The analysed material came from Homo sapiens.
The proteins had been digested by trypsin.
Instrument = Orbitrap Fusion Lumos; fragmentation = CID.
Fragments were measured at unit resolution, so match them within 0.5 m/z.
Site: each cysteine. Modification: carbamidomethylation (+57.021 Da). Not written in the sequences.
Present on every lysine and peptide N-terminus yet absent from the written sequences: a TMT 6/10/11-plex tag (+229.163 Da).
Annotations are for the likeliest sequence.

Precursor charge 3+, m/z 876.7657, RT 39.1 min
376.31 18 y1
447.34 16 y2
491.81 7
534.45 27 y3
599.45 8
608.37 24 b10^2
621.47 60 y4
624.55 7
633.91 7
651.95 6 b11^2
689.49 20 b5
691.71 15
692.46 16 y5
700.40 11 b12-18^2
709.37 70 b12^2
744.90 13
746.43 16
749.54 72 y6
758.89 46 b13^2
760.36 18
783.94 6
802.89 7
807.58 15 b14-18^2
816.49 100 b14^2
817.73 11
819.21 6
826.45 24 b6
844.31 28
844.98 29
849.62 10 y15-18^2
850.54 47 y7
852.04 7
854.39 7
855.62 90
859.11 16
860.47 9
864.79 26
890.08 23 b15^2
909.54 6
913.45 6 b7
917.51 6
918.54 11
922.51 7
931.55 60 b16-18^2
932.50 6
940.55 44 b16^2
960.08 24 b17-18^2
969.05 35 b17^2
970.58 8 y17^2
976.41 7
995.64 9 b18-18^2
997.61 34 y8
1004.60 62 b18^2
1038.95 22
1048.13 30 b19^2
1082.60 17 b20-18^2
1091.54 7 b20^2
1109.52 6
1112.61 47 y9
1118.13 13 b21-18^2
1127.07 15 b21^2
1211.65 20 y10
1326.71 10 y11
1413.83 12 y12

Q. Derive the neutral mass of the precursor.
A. Take the m/z, subtract 1.00728, multiply what remains by 3, and you get 2627.275 Da.

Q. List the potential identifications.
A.
1. TEGTAHSSNTSDVDFTGASSAK - 99%

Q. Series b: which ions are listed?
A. b5, b6, b7, b10, b11, b12, b13, b14, b15, b16, b17, b18, b19, b20 and b21.

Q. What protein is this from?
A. Metal-response element-binding transcription factor 2 (MTF2, Q9Y483), residues 442 to 463.

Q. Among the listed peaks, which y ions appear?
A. y1, y2, y3, y4, y5, y6, y7, y8, y9, y10, y11, y12 and y17.

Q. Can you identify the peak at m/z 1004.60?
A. What appears at m/z 1004.60 is b18^2, namely the first 18 residues (TEGTAHSSNTSDVDFTGA), charge 2+.